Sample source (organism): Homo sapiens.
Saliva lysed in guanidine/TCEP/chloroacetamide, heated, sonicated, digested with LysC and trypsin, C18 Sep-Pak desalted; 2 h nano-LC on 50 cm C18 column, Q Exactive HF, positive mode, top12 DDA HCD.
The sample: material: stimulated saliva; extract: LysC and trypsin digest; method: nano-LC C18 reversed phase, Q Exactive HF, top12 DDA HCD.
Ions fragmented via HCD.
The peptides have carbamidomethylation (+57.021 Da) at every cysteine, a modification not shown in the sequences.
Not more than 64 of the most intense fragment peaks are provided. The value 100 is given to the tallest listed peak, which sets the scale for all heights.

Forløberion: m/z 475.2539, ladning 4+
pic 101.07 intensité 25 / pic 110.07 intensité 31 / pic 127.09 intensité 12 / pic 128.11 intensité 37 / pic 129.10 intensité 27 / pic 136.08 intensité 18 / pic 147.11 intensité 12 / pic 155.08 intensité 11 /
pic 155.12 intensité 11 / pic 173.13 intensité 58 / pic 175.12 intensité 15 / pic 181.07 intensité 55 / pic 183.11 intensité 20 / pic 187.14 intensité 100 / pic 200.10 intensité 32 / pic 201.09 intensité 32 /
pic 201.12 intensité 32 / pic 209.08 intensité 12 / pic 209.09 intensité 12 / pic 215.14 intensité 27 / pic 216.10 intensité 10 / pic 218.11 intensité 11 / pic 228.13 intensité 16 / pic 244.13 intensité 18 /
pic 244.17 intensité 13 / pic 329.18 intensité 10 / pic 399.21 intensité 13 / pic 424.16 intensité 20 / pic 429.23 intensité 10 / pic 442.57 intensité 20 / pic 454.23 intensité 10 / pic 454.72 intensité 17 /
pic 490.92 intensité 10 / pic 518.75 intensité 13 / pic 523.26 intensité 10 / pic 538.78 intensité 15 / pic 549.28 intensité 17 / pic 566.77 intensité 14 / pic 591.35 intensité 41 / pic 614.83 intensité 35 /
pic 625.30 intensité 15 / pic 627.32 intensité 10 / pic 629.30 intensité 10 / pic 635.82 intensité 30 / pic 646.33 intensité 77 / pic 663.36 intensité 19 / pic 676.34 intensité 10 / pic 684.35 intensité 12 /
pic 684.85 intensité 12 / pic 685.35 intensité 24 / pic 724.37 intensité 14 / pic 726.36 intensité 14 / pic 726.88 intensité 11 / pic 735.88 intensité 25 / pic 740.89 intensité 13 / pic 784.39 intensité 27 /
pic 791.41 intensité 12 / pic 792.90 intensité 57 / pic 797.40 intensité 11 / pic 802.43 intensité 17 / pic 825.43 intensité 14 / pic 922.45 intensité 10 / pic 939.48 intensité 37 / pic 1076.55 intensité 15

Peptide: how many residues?
The peptide has 17 residues.

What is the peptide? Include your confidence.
{"VTLNTVGHHHRPPPHQA": "99%"}

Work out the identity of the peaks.
* 218.11 = y2
* 549.28 = y5
* 646.33 = y6
* 802.43 = y7
* 1076.55 = y9
* 538.78 = y9^2
* 635.82 = y11^2
* 685.35 = y12^2
* 735.88 = y13^2
* 490.92 = y13^3
* 792.90 = y14^2
* 201.12 = b2
* 200.10 = y2-18
* 201.09 = y2-17
* 629.30 = y6-17
* 784.39 = y14-17^2
* 183.11 = b2-18
* 173.13 = a2
* 187.14 = int TL-28
* 215.14 = int TL
* 216.10 = int NT
* 228.13 = int LN
* 329.18 = int TLN
* 429.23 = int PPPH
* 101.07 = Imm-Q
* 110.07 = Imm-H